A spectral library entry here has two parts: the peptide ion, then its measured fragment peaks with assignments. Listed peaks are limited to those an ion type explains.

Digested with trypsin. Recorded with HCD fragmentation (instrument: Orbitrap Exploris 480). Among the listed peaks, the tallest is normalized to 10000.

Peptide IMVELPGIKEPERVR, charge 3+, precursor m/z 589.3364
761.440, Intensität 10000 = y13^2+; 217.136, Intensität 4583 = a2; 711.906, Intensität 4478 = y12^2+; 826.960, Intensität 3618 = y14^2+; 274.187, Intensität 3281 = y2; 647.386, Intensität 2632 = y11^2+; 245.131, Intensität 2325 = b2; 175.119, Intensität 1537 = y1; 703.399, Intensität 625 = y12-NH3^2+; 582.330, Intensität 562 = y10-NH3^2+;
104.053, Intensität 551 = imm(M); 752.925, Intensität 527 = y13-NH3^2+
Estimated confidence: 0.99

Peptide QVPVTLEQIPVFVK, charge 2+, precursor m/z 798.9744
200.139, Intensität 10000 = a2; 129.102, Intensität 9189 = y1-H2O; 1369.808, Intensität 8401 = y12; 120.081, Intensität 7229 = imm(F); 685.411, Intensität 6540 = y12^2+; 895.479, Intensität 6024 = b8; 589.372, Intensität 5991 = y5; 1173.685, Intensität 5472 = y10; 228.134, Intensität 5317 = b2; 147.112, Intensität 4849 = y1;
959.555, Intensität 3799 = y8; 1072.646, Intensität 2325 = y9; 298.175, Intensität 2190 = int. PVT; 210.123, Intensität 1945 = b2-H2O; 130.086, Intensität 1907 = y1-NH3; 668.359, Intensität 1780 = int. PVTLEQ; 790.464, Intensität 1754 = precursor-NH3^2+; 830.518, Intensität 1702 = y7; 393.250, Intensität 1630 = y3
Estimated confidence: 0.99

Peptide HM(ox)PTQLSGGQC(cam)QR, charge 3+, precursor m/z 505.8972
792.341, Intensität 10000 = y7; 705.308, Intensität 9595 = y6; 611.260, Intensität 7178 = b5; 285.101, Intensität 3967 = b2; 463.207, Intensität 3335 = y3; 648.290, Intensität 2795 = y5; 297.128, Intensität 2717 = b5-H2O^2+; 233.098, Intensität 2527 = b4-H2O^2+; 101.071, Intensität 2244 = imm(Q); 110.071, Intensität 2124 = imm(H);
175.118, Intensität 1987 = y1; 500.225, Intensität 1880 = precursor-NH3^3+; 465.190, Intensität 1733 = b4-H2O; 724.345, Intensität 1720 = b6; 905.430, Intensität 1509 = y8; 483.204, Intensität 1310 = b4; 396.675, Intensität 1118 = y7^2+; 591.265, Intensität 1014 = y4; 547.260, Intensität 944 = b5-CH4SO; 593.252, Intensität 889 = b5-H2O;
499.896, Intensität 829 = precursor-H2O^3+; 775.327, Intensität 823 = y7-NH3; 221.104, Intensität 811 = b2-CH4SO; 242.104, Intensität 786 = b4^2+; 406.194, Intensität 712 = b7^2+; 316.134, Intensität 698 = y5-NH3^2+; 671.275, Intensität 681 = b12^2+; 145.061, Intensität 665 = int. SG; 811.390, Intensität 661 = b7; 774.336, Intensität 651 = y7-H2O;
306.135, Intensität 648 = b5^2+; 324.648, Intensität 620 = y5^2+; 201.124, Intensität 554 = int. LS; 115.050, Intensität 518 = int. GG; 574.244, Intensität 514 = y4-NH3; 186.089, Intensität 490 = int. GQ; 688.280, Intensität 479 = y6-NH3
Estimated confidence: 0.99

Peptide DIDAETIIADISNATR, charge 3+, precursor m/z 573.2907
201.122, Intensität 10000 = a2; 847.420, Intensität 6792 = y8; 548.279, Intensität 5499 = y5; 661.356, Intensität 2888 = y6; 776.382, Intensität 2860 = y7; 229.117, Intensität 2792 = b2; 627.261, Intensität 2681 = b6-H2O; 960.510, Intensität 2528 = y9; 175.118, Intensität 2267 = y1; 740.346, Intensität 1901 = b7-H2O;
102.054, Intensität 1853 = imm(E); 461.242, Intensität 1093 = y4
Estimated confidence: 0.99